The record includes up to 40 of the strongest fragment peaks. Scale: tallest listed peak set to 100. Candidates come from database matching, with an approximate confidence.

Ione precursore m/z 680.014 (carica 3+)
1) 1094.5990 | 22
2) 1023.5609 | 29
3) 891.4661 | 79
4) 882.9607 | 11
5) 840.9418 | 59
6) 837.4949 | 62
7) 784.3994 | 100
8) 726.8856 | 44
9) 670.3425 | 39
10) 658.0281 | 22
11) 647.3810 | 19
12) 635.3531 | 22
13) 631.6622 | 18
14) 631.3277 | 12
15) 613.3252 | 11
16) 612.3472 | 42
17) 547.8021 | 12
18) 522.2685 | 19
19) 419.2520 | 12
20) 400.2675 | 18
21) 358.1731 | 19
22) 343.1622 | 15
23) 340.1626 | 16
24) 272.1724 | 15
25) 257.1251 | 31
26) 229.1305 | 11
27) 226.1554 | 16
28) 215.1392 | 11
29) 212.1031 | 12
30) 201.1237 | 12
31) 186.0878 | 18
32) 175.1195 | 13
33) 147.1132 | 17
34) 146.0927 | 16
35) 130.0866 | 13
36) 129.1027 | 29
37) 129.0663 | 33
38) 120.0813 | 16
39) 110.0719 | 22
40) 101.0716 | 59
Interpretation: AGQTLDINMAGEPKPDRPK 0.90
PTMs: none | Theoretical neutral mass: 2037.0313 Da | Explained intensity: 79% | Bonds covered: 13 of 18 | Protein: RNA-binding protein Raly (RALY, Q9UKM9) | Protein positions: 81-99 | Measured neutral mass: 2037.020 Da
Assignments:
- a2, 101.0716
- b2, 129.0663
- y1-H2O, 129.1027
- y1-NH3, 130.0866
- y1, 147.1132
- internal-GQ, 186.0878
- internal-TL, 215.1392
- y2-H2O, 226.1554
- a3, 229.1305
- b3, 257.1251
- b4-H2O, 340.1626
- internal-DIN, 343.1622
- b4, 358.1731
- y3, 400.2675
- y7^2, 419.2520
- y10^2, 547.8021
- y5, 612.3472
- y11^2, 613.3252
- y12^2, 670.3425
- y13^2, 726.8856
- y14^2, 784.3994
- y7, 837.4949
- y15^2, 840.9418
- y16-NH3^2, 882.9607
- y16^2, 891.4661
- y9, 1023.5609
- y10, 1094.5990

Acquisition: The sample was obtained from Homo sapiens. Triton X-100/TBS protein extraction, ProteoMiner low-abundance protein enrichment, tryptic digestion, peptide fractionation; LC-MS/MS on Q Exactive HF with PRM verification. Fragmented by HCD.